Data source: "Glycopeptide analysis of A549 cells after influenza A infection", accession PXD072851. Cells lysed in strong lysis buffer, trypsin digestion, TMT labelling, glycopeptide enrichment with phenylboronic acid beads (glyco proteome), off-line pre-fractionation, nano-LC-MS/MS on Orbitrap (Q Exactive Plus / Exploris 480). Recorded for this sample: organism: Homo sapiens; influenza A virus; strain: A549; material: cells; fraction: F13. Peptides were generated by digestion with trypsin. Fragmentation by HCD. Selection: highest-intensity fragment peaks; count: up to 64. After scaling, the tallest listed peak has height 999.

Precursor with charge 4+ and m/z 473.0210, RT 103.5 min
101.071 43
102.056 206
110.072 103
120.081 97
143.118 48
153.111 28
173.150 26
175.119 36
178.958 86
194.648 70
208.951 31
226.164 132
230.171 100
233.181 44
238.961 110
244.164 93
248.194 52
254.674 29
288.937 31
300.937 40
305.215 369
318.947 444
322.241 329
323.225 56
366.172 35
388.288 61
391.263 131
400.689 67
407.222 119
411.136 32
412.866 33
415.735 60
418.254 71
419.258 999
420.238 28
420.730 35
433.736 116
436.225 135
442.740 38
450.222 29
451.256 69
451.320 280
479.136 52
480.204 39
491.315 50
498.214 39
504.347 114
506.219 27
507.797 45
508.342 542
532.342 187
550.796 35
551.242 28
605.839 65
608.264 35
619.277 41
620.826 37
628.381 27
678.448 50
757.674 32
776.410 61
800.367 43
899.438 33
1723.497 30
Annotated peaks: none
Interpretation: no confident match
Observed mass: 1888.055 Da